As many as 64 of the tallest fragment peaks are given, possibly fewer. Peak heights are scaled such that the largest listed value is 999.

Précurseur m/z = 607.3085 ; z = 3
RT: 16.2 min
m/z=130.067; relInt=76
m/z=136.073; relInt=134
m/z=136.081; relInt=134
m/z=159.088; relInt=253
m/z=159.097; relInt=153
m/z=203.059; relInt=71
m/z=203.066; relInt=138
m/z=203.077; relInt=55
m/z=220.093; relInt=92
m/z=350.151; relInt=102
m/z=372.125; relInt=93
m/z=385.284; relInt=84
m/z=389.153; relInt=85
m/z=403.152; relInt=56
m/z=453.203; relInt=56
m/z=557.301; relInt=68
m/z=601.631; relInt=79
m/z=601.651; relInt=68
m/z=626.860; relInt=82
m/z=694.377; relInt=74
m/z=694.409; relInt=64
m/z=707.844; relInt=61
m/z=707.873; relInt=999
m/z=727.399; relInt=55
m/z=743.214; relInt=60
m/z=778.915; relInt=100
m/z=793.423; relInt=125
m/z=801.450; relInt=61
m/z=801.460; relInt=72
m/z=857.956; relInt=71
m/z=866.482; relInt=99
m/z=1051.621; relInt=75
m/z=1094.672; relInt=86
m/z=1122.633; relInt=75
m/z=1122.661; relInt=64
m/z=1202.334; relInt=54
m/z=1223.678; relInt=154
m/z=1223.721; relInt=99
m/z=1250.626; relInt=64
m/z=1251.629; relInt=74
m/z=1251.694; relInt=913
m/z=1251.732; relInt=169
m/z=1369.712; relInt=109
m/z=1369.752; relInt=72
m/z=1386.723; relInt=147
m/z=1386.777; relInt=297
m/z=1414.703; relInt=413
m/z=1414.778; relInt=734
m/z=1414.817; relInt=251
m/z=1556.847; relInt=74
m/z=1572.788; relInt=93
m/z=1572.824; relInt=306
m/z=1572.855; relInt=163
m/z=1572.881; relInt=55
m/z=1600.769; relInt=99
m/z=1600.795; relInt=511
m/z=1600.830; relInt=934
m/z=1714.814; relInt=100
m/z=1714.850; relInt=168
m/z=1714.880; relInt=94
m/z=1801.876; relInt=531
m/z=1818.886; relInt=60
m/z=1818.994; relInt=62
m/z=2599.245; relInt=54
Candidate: RAVTELGRPAAEYWNS
Confidence: 99%
Chemical formula: C80H122N24O25
Intensity explained: 48%
Backbone bonds with an ion: 8 of 15
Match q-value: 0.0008
From protein: HLA class II histocompatibility antigen, DP beta 1 chain (HLA-DPB1, P04440)
Location: 75-90
Protein's organism: Homo sapiens
Order taken from the database: R1-E5, L6-G7, R8-A10
Peak annotations: {"136.073": "immonium Y", "203.066": "y_2-NH3", "220.093": "y_2", "350.151": "int(YW)", "389.153": "y_3-NH3", "557.301": "b_5", "601.631": "precursor-NH3+++", "707.873": "b_13++", "727.399": "b_7", "857.956": "b_15++", "866.482": "b_8-NH3", "1051.621": "b_10", "1122.633": "b_11", "1223.678": "a_12", "1251.694": "b_12", "1414.778": "b_13", "1572.824": "a_14", "1600.830": "b_14", "1714.880": "b_15"}

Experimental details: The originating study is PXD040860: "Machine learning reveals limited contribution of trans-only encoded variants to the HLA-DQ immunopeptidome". The analysed material came from Homo sapiens. Conditions of this sample: run type: fraction series; strain: IHW09031; material: HLA-homozygous B lymphoblastoid cells; medium: RPMI with 15% fetal bovine serum and sodium pyruvate; extract: HLA-DQ-bound peptides (SPVL3 antibody affinity eluate); fraction: RP-HPLC fraction 21. Measurement was carried out with no protease digestion. The measurements were made on TripleTOF 5600.